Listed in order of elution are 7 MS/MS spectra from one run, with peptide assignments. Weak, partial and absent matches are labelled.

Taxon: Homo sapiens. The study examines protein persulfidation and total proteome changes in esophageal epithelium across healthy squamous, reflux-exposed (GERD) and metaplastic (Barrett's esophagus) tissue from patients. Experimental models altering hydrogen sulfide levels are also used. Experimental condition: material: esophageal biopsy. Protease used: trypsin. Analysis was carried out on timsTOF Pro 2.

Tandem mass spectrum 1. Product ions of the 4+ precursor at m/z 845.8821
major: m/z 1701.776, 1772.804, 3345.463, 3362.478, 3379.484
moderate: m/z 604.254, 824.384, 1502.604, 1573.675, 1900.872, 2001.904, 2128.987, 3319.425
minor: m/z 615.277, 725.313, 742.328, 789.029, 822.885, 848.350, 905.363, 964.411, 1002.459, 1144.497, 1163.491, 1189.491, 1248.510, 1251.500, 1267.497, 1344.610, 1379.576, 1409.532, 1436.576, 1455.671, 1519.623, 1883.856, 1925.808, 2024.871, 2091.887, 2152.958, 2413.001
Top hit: AHQTGETVTGSGTQTQAGATQTVEQDSSHQTGR with an aluminium ion in place of three protons (+23.958 Da) (unlocalised), probability 40%
Matched peaks:
ion	m/z
y10	1144.497
y12	1344.610
y15++	822.885
y16	1701.776
y17	1772.804
y18	1900.872
y19	2001.904
b8	848.350
b13	1251.500
b14	1379.576
y18-NH3	1883.856

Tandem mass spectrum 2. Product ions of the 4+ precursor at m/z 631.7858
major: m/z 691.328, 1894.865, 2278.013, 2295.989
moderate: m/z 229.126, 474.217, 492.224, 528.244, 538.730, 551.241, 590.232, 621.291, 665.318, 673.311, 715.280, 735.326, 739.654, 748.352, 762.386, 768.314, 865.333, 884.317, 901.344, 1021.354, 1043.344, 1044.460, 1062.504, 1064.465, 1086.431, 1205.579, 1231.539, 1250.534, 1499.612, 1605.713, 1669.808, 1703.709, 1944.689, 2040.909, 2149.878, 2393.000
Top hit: LDQGNLHTSVSSAQGQDAAQSEEK, carrying an aluminium ion in place of three protons (+23.958 Da) at an undetermined site, probability 40%
Matched peaks:
ion	m/z
y4	492.224
y6	691.328
y8	901.344
y10	1086.431
y22	2295.989
b5	528.244
b15++	748.352
y4-H2O	474.217
y6-H2O	673.311
y8-NH3	884.317
y22-H2O	2278.013
y23-H2O	2393.000

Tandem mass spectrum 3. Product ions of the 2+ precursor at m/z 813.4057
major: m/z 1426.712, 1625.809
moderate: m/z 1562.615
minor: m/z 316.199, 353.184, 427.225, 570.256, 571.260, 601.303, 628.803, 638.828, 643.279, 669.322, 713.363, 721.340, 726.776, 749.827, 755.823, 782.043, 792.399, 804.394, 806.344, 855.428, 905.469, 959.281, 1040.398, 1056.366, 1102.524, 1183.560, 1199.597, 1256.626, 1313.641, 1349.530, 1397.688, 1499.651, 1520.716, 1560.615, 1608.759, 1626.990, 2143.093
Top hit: AQLGGPE(-h2o)AAKSDETAAK, probability 35%
Matched peaks:
ion	m/z
y7	721.340
y11	1102.524
y12	1199.597
y13	1256.626
y13++	628.803
y14	1313.641
y15	1426.712
b5	427.225
b10	905.469
b14++	669.322
b4-NH3	353.184
precursor-H2O++	804.394
precursor	1625.809

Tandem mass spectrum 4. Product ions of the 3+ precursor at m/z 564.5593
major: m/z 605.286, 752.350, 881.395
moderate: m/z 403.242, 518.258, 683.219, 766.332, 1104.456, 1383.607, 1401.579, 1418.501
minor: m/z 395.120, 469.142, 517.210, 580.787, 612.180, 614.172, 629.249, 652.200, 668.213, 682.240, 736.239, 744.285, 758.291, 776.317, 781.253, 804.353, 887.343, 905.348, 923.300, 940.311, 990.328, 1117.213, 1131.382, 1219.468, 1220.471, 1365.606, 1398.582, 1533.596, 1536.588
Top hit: SANAEDAQEFSDVER with an aluminium ion in place of three protons (+23.958 Da); the site is not settled, probability 90%
Matched peaks:
ion	m/z
y4	518.258
y5	605.286
y6	752.350
y7	881.395
y10	1219.468
y13	1533.596
b6	612.180
b7	683.219
b9	940.311
y13-H2O++	758.291
b9-NH3	923.300
y10 M+1	1220.471

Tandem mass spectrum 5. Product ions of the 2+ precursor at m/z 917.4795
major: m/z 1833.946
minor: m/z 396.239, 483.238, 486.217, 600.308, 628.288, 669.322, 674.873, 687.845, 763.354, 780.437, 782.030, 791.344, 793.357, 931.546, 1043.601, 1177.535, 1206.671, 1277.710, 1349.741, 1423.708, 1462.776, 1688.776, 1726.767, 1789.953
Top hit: K(fo)DVDAAYLNKVELEAK, probability 40%
Matched peaks:
ion	m/z
y9	1043.601
y10	1206.671
y11	1277.710
y12++	674.873
b4	486.217
b6	628.288
b7	791.344
b12++	687.845
a7	763.354
precursor	1833.946

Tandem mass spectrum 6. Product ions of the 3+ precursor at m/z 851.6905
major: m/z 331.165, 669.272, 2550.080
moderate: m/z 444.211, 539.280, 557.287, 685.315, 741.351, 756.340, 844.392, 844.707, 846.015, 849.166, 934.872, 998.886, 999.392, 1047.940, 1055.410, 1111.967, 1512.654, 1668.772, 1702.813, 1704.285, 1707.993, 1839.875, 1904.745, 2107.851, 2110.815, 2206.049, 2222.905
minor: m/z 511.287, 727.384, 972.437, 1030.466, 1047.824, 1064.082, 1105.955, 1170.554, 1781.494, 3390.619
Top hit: DNLTLWTADNAGEEGGEAPQEPQS with an aluminium ion in place of three protons (+23.958 Da) (unlocalised), probability 40%
Matched peaks:
ion	m/z
y3	331.165
y6	685.315
y7	756.340
b4	444.211
b5	557.287
b9	1030.466
b21	2222.905
b5-H2O	539.280
precursor-NH3+++	846.015

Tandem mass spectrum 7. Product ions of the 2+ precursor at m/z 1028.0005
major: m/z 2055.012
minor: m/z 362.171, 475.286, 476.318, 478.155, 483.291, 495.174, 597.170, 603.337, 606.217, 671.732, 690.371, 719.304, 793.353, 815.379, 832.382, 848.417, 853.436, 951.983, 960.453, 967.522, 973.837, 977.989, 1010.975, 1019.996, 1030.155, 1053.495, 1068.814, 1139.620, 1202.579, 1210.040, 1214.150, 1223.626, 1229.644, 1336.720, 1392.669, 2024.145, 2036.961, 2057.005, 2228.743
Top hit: NM(diox)AEQIIQEIYSQIQSK, probability 85%
Theoretical neutral mass: 2053.9990 Da
Explained intensity: 66%
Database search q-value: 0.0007
Matched peaks:
ion	m/z
y4	475.286
y5	603.337
y6	690.371
y7	853.436
y10	1223.626
y11	1336.720
b4	478.155
b5	606.217
b6	719.304
b7	832.382
b8	960.453
b10	1202.579
precursor	2055.012
int QIIQ	483.291